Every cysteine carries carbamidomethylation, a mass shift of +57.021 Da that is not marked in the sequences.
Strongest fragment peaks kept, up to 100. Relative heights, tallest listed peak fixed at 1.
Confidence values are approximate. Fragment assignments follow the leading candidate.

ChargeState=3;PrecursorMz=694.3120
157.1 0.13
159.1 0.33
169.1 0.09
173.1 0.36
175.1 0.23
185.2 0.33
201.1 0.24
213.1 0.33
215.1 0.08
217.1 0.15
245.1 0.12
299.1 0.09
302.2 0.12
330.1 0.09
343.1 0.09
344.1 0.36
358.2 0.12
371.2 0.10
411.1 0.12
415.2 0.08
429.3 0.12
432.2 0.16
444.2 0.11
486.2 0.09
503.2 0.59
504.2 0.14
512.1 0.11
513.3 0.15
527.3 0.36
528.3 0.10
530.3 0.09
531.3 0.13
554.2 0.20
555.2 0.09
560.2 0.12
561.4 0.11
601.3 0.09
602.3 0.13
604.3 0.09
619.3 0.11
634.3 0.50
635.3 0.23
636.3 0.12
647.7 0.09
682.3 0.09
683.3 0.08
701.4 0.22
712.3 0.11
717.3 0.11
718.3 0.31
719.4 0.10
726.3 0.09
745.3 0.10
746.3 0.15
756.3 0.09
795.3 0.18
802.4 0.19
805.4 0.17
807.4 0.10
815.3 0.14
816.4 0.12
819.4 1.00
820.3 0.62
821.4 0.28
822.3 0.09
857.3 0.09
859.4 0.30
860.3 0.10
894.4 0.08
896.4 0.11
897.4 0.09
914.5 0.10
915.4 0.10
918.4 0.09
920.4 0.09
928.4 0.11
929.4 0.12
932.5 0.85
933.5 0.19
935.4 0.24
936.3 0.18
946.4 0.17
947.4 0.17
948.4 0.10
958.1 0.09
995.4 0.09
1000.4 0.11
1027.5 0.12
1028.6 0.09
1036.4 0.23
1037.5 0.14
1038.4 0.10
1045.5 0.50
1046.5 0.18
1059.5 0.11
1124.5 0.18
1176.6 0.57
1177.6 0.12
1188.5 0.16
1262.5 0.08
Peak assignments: 175.1 = y1 +R, 432.2 = y3 +QE, 503.2 = y4 +A, 634.3 = y5 +M, 820.3 = y6 +W, 935.4 = y7 +D, 1036.4 = y8 +T, 554.2 = b5, 717.3 = b6 +Y, 946.4 = b9 +GTA, 1045.5 = b10 +V, 157.1 = y1-H2O, 486.2 = y4-NH3, 802.4 = y6-H2O, 756.3 = b7-H2O, 857.3 = b8-H2O, 928.4 = b9-H2O, 1027.5 = b10-H2O, 746.3 = a7, 159.1 = W immonium, 504.2 = y4 isotope, 555.2 = b5 isotope, 635.3 = y5 isotope, 821.4 = y6 isotope, 936.3 = y7 isotope, 1028.6 = b10-H2O isotope, 1037.5 = y8 isotope, 1046.5 = b10 isotope
Interpretation: MGEVHYGTAVTDWMAQER (very strong, 99%)
Elemental formula: C89H133N25O29S2
Share of listed intensity explained: 34%
Bond coverage: 10 of 17
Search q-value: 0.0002
Protein match: Elongation factor G 1 (fusA1, Q118Z3)
Location: 40-57
Measured neutral mass: 2079.914 Da

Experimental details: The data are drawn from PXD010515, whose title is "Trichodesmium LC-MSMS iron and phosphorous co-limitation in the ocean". Species sampled: Trichodesmium erythraeum IMS101. The sample: strain: IMS101. Digestion protease: trypsin. Spectra were acquired on Orbitrap Fusion. Fragments were measured at unit resolution, so match them within 0.5 m/z.